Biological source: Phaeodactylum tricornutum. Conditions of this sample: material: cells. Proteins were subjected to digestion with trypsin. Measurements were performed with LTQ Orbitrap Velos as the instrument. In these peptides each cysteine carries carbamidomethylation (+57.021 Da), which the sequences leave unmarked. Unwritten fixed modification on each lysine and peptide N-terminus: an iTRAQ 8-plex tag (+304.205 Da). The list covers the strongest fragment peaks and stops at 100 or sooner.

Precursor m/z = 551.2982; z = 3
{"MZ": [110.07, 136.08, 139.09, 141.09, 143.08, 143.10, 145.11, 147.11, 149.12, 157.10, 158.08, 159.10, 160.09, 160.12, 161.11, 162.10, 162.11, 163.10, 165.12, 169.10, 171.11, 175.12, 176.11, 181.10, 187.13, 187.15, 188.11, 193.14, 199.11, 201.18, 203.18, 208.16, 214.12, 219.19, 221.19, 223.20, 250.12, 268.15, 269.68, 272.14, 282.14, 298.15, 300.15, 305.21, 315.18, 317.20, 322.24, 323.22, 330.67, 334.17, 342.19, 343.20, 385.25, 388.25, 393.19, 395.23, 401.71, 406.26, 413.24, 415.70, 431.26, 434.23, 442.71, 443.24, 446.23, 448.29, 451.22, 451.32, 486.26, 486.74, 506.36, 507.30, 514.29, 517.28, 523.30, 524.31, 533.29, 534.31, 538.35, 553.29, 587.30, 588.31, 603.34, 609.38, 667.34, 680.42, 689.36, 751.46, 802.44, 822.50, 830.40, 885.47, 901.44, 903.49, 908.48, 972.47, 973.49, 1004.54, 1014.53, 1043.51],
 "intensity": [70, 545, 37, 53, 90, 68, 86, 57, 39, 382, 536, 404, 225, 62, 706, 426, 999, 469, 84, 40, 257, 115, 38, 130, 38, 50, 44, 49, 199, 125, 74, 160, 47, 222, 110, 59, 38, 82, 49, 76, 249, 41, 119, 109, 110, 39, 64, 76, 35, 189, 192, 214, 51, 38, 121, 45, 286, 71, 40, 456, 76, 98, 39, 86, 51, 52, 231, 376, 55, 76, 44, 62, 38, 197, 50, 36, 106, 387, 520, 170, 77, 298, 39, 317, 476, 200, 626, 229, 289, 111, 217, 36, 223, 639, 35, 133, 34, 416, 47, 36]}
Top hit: TM[Oxidation]NYAAAASK
Confidence in the match: 99%
Elemental formula: C57[13C]14H118N18[15N]2O22S | Calculated monoisotopic mass: 1650.8861 Da | Matched intensity: 23% | Bonds covered: 9 of 9 | Protein: LsmAD domain-containing protein (PHATRDRAFT_44892, B7FW14) | Neutral mass: 1650.873 Da
Annotation: 136.08 [immonium Y] | 538.35 [y2] | 667.34 [b3] | 451.32 [y1] | 609.38 [y3] | 751.46 [y5] | 901.44 [b5] | 830.40 [b4] | 680.42 [y4] | 553.29 [b2] | 972.47 [b6] | 822.50 [y6] | 305.21 [tag ion] | 406.26 [b1] | 269.68 [y2++] | 214.12 [int(AAA)] | 603.34 [b3-CH4SO] | 1043.51 [b7] | 908.48 [b6-CH4SO]